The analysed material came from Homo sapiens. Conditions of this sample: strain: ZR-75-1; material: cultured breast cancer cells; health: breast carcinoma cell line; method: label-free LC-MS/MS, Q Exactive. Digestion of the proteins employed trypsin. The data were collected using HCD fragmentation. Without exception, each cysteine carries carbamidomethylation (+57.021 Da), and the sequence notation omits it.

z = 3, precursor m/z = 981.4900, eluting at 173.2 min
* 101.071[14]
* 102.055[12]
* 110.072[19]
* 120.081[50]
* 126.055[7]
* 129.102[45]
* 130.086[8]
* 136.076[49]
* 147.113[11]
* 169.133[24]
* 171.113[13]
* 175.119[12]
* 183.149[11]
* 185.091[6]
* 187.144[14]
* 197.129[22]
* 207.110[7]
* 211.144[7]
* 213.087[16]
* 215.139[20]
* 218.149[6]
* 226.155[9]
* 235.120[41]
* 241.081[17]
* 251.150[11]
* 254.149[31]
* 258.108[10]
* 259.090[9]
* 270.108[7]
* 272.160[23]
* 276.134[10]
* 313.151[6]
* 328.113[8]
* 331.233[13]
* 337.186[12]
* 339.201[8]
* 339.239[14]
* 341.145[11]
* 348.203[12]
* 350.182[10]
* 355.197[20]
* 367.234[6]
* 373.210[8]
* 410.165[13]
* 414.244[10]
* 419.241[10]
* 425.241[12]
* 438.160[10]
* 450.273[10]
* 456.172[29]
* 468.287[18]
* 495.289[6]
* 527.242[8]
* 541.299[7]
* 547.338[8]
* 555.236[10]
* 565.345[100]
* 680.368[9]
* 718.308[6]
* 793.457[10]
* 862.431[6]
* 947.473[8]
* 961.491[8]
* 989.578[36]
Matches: {"LGTITPDGADVYSFQEEEPVLDPHLAK as its M+1 isotope": 0.90}
Formula: C132H201N31O45
Monoisotopic mass: 2940.4393 Da
Share of listed intensity explained: 78%
Source protein: Ubiquitin carboxyl-terminal hydrolase 13 (USP13, Q92995)
Location: 260-286
Protein's organism: Homo sapiens
Precursor neutral mass: 2941.448 Da (M+1 peak)
Ion assignments: 565.345 (y5); 120.081 (immonium F); 136.076 (immonium Y); 129.102 (y1-H2O); 235.120 (internal PH); 989.578 (y9); 254.149 (b3-H2O); 456.172 (internal PDGAD); 169.133 (internal PV-CO); 272.160 (b3); 197.129 (internal PV); 215.139 (internal TI); 110.072 (immonium H); 468.287 (y4); 241.081 (internal EE-H2O); 213.087 (internal PD); 187.144 (internal TI-CO); 101.071 (immonium Q); 171.113 (b2); 331.233 (y3); 348.203 (internal PHL); 102.055 (immonium E); 425.241 (internal PVLD); 147.113 (y1); 341.145 (internal PDGA); 251.150 (internal HL); 276.134 (internal FQ); 258.108 (internal QE); 793.457 (y7); 555.236 (internal PDGADV); 419.241 (internal PHLA); 680.368 (y6); 259.090 (internal EE); 373.210 (internal GTIT); 130.086 (y1-NH3); 270.108 (internal PDG); 367.234 (b4-H2O); 185.091 (internal PD-CO); 495.289 (y9++); 218.149 (y2)